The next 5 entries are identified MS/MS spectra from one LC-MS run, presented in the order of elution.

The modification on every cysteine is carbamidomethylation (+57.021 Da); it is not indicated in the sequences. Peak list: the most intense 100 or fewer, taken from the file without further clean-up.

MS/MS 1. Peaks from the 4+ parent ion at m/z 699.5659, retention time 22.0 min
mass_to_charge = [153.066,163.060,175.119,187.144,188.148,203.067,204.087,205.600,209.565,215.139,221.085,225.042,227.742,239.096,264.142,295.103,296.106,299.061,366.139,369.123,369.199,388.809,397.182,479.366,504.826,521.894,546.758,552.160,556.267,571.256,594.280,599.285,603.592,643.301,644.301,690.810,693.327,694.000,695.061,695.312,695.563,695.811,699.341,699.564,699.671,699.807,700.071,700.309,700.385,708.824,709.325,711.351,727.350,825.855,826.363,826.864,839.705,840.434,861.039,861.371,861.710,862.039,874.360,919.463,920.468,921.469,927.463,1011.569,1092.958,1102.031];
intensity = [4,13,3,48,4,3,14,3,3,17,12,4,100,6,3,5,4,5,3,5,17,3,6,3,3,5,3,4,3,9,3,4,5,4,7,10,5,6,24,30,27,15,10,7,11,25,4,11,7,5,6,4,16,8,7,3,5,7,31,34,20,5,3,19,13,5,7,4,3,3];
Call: TITSAHSTSTGTSM(+15.99)ESDSASLGVSDHGR, probability 90%
Bonds covered: 13 of 27 | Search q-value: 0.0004 | Precursor neutral mass: 2794.234 Da
What each peak is: 175.12 = y1 | 187.14 = a2 | 188.15 = a2 13C | 203.07 = int(SD) | 215.14 = b2 | 369.20 = y3 | 397.18 = int(TSAH) | 521.89 = y15+++ | 571.26 = y5 | 603.59 = y18+++ | 644.30 = y13++ | 695.06 = parent-H2O++++ | 695.31 = parent-NH3++++ | 695.56 = parent-NH3++++ 13C | 695.81 = parent-NH3++++ 13C2 | 699.56 = parent++++ | 708.82 = y14++ | 709.33 = y7-H2O | 727.35 = y7 | 825.86 = y16++ | 826.36 = y16++ 13C | 826.86 = y16++ 13C2 | 840.43 = y8 | 861.04 = y26+++ | 861.37 = y26+++ 13C | 861.71 = y26+++ 13C2 | 862.04 = y26+++ 13C3 | 927.46 = y9 | 1092.96 = y22++

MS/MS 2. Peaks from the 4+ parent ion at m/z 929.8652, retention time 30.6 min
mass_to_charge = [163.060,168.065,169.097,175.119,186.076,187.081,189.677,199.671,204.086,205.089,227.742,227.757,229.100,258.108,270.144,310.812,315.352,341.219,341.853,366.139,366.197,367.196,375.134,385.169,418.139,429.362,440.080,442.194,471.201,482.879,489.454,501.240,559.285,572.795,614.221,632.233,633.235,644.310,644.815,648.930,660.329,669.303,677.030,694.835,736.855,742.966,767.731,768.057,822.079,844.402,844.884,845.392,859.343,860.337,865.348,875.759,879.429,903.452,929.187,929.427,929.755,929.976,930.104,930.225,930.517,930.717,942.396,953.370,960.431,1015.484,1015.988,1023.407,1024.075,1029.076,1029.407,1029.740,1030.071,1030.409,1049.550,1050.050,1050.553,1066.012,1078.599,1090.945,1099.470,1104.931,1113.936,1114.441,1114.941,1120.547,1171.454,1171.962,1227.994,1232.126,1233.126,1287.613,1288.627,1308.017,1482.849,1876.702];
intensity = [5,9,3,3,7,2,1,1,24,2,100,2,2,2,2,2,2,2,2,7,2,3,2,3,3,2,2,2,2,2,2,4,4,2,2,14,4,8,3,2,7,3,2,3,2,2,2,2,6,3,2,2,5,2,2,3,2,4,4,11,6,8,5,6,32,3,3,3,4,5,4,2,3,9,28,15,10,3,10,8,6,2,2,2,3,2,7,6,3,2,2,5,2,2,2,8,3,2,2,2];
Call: GAECDVPMNQCIDPSCGGHGSCIDGNCVCAAGYK, probability 90%
Bonds covered: 10 of 33 | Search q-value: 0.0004 | Precursor neutral mass: 3715.432 Da
What each peak is: 258.11 = b3 | 367.20 = y3 | 418.14 = b4 | 614.22 = b6-H2O | 632.23 = b6 | 633.24 = b6 13C | 669.30 = y6 | 742.97 = y21+++ | 1029.08 = y28+++ | 1029.41 = y28+++ 13C | 1029.74 = y28+++ 13C2 | 1030.07 = y28+++ 13C3 | 1099.47 = y10 | 1104.93 = y21-H2O++ | 1113.94 = y21++ | 1114.44 = y21++ 13C | 1114.94 = y21++ 13C2 | 1171.45 = y22++ | 1171.96 = y22++ 13C | 1227.99 = y23++ | 1308.02 = y24++
Probably co-isolated: SATPATDGSATPATDGSVTPATDGSITPATDGSVTPATDR, 4+, precursor 930.19. Ions: 175.12 = y1 | 559.29 = y5 | 660.33 = y6 | 903.45 = y9 | 960.43 = b11 | 1287.61 = y13

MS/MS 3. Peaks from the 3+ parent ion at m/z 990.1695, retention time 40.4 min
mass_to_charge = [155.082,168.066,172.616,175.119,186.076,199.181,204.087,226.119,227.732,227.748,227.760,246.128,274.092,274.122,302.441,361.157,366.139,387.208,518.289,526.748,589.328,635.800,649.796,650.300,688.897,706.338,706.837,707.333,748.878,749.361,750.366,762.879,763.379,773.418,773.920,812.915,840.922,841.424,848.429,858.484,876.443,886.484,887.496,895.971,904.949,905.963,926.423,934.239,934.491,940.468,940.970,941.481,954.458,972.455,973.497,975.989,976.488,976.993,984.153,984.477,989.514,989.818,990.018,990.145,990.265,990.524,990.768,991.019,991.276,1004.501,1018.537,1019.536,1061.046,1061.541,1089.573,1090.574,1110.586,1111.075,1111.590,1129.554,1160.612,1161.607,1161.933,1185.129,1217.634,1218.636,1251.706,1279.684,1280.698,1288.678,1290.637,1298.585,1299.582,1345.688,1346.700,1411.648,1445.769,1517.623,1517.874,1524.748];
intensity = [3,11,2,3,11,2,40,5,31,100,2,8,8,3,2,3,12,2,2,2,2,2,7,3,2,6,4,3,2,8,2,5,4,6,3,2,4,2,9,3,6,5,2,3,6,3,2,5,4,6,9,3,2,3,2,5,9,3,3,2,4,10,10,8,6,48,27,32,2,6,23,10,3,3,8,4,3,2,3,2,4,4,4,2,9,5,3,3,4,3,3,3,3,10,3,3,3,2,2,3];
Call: CISPSAGHSSTNVLIVGAGAAGLVCAETLR, probability 99%
Bonds covered: 18 of 29 | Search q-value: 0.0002 | Precursor neutral mass: 2967.487 Da
What each peak is: 175.12 = y1 | 246.13 = a2 | 274.12 = b2 | 361.16 = b3 | 518.29 = y4 | 589.33 = y5 | 649.80 = b13++ | 650.30 = b13++ 13C | 706.34 = b14++ | 706.84 = b14++ 13C | 707.33 = b14++ 13C2 | 749.36 = y6 | 750.37 = y6 13C | 762.88 = b15++ | 763.38 = b15++ 13C | 840.92 = b17++ | 841.42 = b17++ 13C | 848.43 = y7 | 876.44 = b18++ | 904.95 = b19++ | 940.47 = b20++ | 940.97 = b20++ 13C | 975.99 = b21++ | 976.49 = b21++ 13C | 976.99 = b21++ 13C2 | 1004.50 = b22++ | 1018.54 = y9 | 1019.54 = y9 13C | 1061.05 = b23++ | 1061.54 = b23++ 13C | 1089.57 = y10 | 1090.57 = y10 13C | 1110.59 = b24++ | 1160.61 = y11 | 1161.61 = y11 13C | 1217.63 = y12 | 1218.64 = y12 13C | 1288.68 = y13 | 1290.64 = b27++ | 1298.59 = b13 | 1299.58 = b13 13C | 1345.69 = y14 | 1346.70 = y14 13C | 1411.65 = b14 | 1524.75 = b15

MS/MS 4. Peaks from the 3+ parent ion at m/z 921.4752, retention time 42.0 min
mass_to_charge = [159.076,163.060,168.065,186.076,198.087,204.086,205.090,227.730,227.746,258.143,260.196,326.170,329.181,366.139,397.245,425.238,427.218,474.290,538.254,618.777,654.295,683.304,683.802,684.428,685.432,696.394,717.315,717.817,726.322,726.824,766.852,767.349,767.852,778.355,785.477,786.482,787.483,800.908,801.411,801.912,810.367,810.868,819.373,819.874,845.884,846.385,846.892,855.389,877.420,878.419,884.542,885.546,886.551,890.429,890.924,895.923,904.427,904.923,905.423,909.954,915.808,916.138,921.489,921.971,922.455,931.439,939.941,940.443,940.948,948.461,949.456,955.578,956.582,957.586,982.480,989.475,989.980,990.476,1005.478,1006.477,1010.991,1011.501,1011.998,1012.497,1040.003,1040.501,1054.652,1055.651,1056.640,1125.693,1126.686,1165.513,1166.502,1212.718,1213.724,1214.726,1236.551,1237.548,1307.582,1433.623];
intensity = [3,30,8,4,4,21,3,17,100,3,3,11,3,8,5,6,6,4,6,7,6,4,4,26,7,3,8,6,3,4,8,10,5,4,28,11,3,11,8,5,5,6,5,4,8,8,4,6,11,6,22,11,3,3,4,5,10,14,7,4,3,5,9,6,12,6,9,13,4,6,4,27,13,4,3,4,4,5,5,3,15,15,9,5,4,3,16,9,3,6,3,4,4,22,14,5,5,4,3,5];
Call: ASFTHSFVAGCAAGSVSAVAVTPLDVLK, probability 99%
Bonds covered: 18 of 27 | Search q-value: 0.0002 | Precursor neutral mass: 2761.404 Da
What each peak is: 159.08 = b2 | 258.14 = int(VSA) | 260.20 = y2 | 326.17 = int(PLD) | 329.18 = int(SAVA) | 425.24 = int(PLDV) | 427.22 = int(TPLD) | 474.29 = y4 | 618.78 = b12++ | 654.30 = b13++ | 684.43 = y6 | 685.43 = y6 13C | 717.32 = b15-H2O++ | 717.82 = b15-H2O++ 13C | 726.32 = b15++ | 726.82 = b15++ 13C | 766.85 = b16-H2O++ | 767.35 = b16-H2O++ 13C | 767.85 = b16-H2O++ 13C2 | 778.36 = b7 | 785.48 = y7 | 786.48 = y7 13C | 787.48 = y7 13C2 | 810.37 = b17-H2O++ | 810.87 = b17-H2O++ 13C | 819.37 = b17++ | 819.87 = b17++ 13C | 845.88 = b18-H2O++ | 846.39 = b18-H2O++ 13C | 846.89 = b18-H2O++ 13C2 | 877.42 = b8 | 878.42 = b8 13C | 884.54 = y8 | 885.55 = y8 13C | 886.55 = y8 13C2 | 904.43 = b19++ | 904.92 = b19++ 13C | 905.42 = b19++ 13C2 | 915.81 = parent-NH3+++ | 916.14 = parent-NH3+++ 13C | 939.94 = b20++ | 940.44 = b20++ 13C | 940.95 = b20++ 13C2 | 948.46 = b9 | 949.46 = b9 13C | 955.58 = y9 | 956.58 = y9 13C | 957.59 = y9 13C2 | 989.48 = b21++ | 989.98 = b21++ 13C | 990.48 = b21++ 13C2 | 1005.48 = b10 | 1006.48 = b10 13C | 1040.00 = b22++ | 1040.50 = b22++ 13C | 1054.65 = y10 | 1055.65 = y10 13C | 1125.69 = y11 | 1126.69 = y11 13C | 1165.51 = b11 | 1212.72 = y12 | 1213.72 = y12 13C | 1214.73 = y12 13C2 | 1236.55 = b12 | 1237.55 = b12 13C | 1307.58 = b13 | 1433.62 = b15-H2O

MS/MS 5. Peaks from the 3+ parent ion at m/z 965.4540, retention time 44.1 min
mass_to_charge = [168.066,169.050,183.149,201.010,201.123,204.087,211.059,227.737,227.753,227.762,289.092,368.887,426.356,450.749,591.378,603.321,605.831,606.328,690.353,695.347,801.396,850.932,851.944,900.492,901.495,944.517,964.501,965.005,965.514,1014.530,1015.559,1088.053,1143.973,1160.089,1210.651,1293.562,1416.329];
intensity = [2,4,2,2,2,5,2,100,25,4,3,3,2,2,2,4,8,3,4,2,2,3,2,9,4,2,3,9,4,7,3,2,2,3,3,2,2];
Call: SESDSAGTTWTAVFDEPVNPLSAASGAAR, probability 90%
Bonds covered: 7 of 28 | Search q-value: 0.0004 | Precursor neutral mass: 2893.340 Da
What each peak is: 450.75 = y10++ | 603.32 = y7 | 605.83 = y13++ | 606.33 = y13++ 13C | 690.35 = y8 | 801.40 = y16++ | 850.93 = y17++ | 900.49 = y10 | 901.50 = y10 13C | 1014.53 = y11 | 1210.65 = y13 | 1293.56 = b13

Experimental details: Proteolytic enzyme: trypsin. MS2 fragmentation method: HCD.